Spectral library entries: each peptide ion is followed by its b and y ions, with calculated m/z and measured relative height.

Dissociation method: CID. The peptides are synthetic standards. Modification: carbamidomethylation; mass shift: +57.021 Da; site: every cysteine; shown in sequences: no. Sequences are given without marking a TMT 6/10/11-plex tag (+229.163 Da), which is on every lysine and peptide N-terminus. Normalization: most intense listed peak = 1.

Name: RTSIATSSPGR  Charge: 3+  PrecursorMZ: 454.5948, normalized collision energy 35
(165.10 0.020) (y3^2+)
(175.12 0.180) (y1)
(193.64 0.070) (b1^2+)
(232.14 0.030) (y2)
(244.16 0.080) (b2^2+)
(252.13 0.040) (y5^2+)
(287.68 0.250) (b3^2+)
(302.66 0.010) (y6^2+)
(329.19 0.410) (y3)
(344.22 0.160) (b4^2+)
(379.74 0.360) (b5^2+)
(386.27 0.060) (b1)
(394.72 0.020) (y8^2+)
(416.23 0.460) (y4)
(430.26 0.280) (b6^2+)
(438.23 0.130) (y9^2+)
(473.78 0.310) (b7^2+)
(487.32 0.020) (b2)
(503.26 1.000) (y5)
(517.30 0.670) (b8^2+)
(565.82 0.060) (b9^2+)
(574.35 0.050) (b3)
(594.33 0.900) (b10^2+)
(604.30 0.940) (y6)
(675.34 0.420) (y7)
(687.44 0.080) (b4)
(758.47 0.070) (b5)
(788.43 0.090) (y8)
(859.52 0.020) (b6)
(875.46 0.080) (y9)
(946.55 0.020) (b7)
(976.51 0.020) (y10)
(1033.58 0.040) (b8)

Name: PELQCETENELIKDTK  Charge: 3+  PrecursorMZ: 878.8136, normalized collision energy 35
(376.28 0.070) (y1)
(456.27 0.160) (b2)
(475.31 0.060) (y4^2+)
(477.32 0.440) (y2)
(531.85 0.030) (y5^2+)
(569.35 0.090) (b3)
(588.39 0.150) (y6^2+)
(592.35 0.120) (y3)
(652.91 0.040) (y7^2+)
(697.41 0.150) (b4)
(709.93 0.160) (y8^2+)
(774.46 0.050) (y9^2+)
(824.98 0.100) (y10^2+)
(857.44 0.080) (b5)
(889.50 0.020) (y11^2+)
(949.61 0.200) (y4)
(969.52 0.120) (y12^2+)
(986.48 0.130) (b6)
(1022.05 0.200) (b13^2+)
(1033.55 0.090) (y13^2+)
(1062.69 0.100) (y5)
(1079.56 1.000) (b14^2+)
(1087.53 0.050) (b7)
(1090.09 0.210) (y14^2+)
(1130.08 0.040) (b15^2+)
(1154.61 0.050) (y15^2+)
(1175.78 0.050) (y6)
(1216.57 0.100) (b8)
(1304.82 0.020) (y7)
(1330.61 0.030) (b9)
(1418.86 0.020) (y8)
(1459.66 0.070) (b10)
(1572.74 0.050) (b11)
(1648.95 0.010) (y10)
(1685.83 0.040) (b12)

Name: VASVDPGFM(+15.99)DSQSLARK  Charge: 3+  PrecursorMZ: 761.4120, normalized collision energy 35
(329.24 0.031) (b1)
(376.28 0.031) (y1)
(509.81 0.437) (y7^2+)
(586.38 0.031) (b4)
(701.40 1.000) (b5)
(791.42 0.781) (y12^2+)
(977.50 0.094) (y16^2+)
(1018.62 0.031) (y7)
(1264.61 0.031) (b10)

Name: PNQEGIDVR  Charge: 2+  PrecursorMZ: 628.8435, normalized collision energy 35
(274.19 0.470) (y2)
(441.27 0.010) (b2)
(559.32 0.040) (y5)
(569.32 0.020) (b3)
(698.37 0.060) (b4)
(755.39 0.020) (b5)
(868.47 0.030) (b6)
(983.50 1.000) (b7)
(1082.57 0.030) (b8)

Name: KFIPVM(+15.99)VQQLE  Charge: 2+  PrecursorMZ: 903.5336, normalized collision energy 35
(389.20 0.010) (y3)
(517.26 0.020) (y4)
(522.35 0.050) (b5^2+)
(587.43 0.070) (b1)
(595.87 0.110) (b6^2+)
(616.33 0.030) (y5)
(645.41 0.120) (b7^2+)
(709.44 0.250) (b8^2+)
(734.50 0.090) (b2)
(763.37 0.030) (y6)
(773.47 1.000) (b9^2+)
(830.01 0.600) (b10^2+)
(847.58 0.630) (b3)
(862.43 0.040) (y7)
(959.49 0.160) (y8)
(1043.70 0.120) (b5)
(1072.57 0.020) (y9)
(1190.74 0.080) (b6)
(1289.81 0.110) (b7)
(1417.86 0.070) (b8)

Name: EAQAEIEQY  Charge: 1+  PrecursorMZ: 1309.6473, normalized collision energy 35
(430.25 0.080) (b2)
(558.31 0.320) (b3)
(629.35 0.290) (b4)
(758.39 1.000) (b5)
(871.47 0.770) (b6)
(951.44 0.020) (y8)
(1000.51 0.960) (b7)
(1128.57 0.880) (b8)

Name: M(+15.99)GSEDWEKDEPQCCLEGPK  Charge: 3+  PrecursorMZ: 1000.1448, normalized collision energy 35
(376.28 0.087) (y1)
(377.21 0.033) (b1)
(473.33 0.152) (y2)
(530.35 0.478) (y3)
(546.77 0.033) (y7^2+)
(650.30 0.033) (b4)
(659.39 0.239) (y4)
(719.36 0.054) (b8^2+)
(765.33 0.239) (b5)
(772.48 0.076) (y5)
(776.87 0.456) (b9^2+)
(841.39 0.391) (b10^2+)
(889.92 0.022) (b11^2+)
(932.51 0.109) (y6)
(951.41 0.043) (b6)
(953.95 0.109) (b12^2+)
(959.99 0.402) (y12^2+)
(1024.51 0.054) (y13^2+)
(1033.96 0.022) (b13^2+)
(1080.45 0.065) (b7)
(1092.54 0.141) (y7)
(1113.98 0.065) (b14^2+)
(1117.55 1.000) (y14^2+)
(1170.52 0.087) (b15^2+)
(1175.07 0.141) (y15^2+)
(1220.60 0.033) (y8)
(1235.04 0.348) (b16^2+)
(1239.59 0.033) (y16^2+)
(1263.55 0.098) (b17^2+)
(1283.10 0.022) (y17^2+)
(1312.08 0.174) (b18^2+)
(1317.65 0.456) (y9)
(1446.69 0.370) (y10)
(1552.74 0.033) (b9)
(1561.72 0.033) (y11)
(1681.78 0.033) (b10)